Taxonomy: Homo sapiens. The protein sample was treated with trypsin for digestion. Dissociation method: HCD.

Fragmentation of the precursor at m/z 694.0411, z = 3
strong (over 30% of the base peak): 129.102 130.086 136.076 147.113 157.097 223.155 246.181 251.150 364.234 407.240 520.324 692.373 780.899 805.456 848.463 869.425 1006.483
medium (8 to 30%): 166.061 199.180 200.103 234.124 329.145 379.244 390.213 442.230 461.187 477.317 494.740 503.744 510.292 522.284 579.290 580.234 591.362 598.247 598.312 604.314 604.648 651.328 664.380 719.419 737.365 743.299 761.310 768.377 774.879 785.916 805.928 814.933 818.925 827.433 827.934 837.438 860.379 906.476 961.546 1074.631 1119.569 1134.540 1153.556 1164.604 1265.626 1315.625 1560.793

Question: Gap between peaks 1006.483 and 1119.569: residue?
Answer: The gap equals 113.086 and corresponds to leucine or isoleucine (L/I), which has a residue mass of 113.084.

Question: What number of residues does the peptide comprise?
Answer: Length: 17 residues.

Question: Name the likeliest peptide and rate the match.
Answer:
1. [+43.0058]-LLHIAQELLHTEETYVK (99%)

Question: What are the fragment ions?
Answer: 129.102 [a1] | 130.086 [y1-NH3] | 136.076 [imm(Y)] | 147.113 [y1] | 157.097 [b1] | 200.103 [internal AQ] | 223.155 [internal LH-CO] | 246.181 [y2] | 251.150 [internal LH] | 329.145 [internal AQE] | 364.234 [internal LHI] | 379.244 [a3] | 407.240 [b3] | 442.230 [internal IAQE] | 461.187 [internal TEET] | 494.740 [y8-H2O++] | 503.744 [y8++] | 510.292 [y4] | 520.324 [b4] | 591.362 [b5] | 604.314 [y15+++] | 604.648 [y15+++ iso1] | 719.419 [b6] | 768.377 [y6] | 780.899 [y13++] | 785.916 [b13++] | 827.433 [b14-H2O++] | 827.934 [b14-H2O++ iso1] | 837.438 [y14++] | 848.463 [b7] | 869.425 [y7] | 961.546 [b8] | 1006.483 [y8] | 1074.631 [b9] | 1119.569 [y9] | 1560.793 [y13]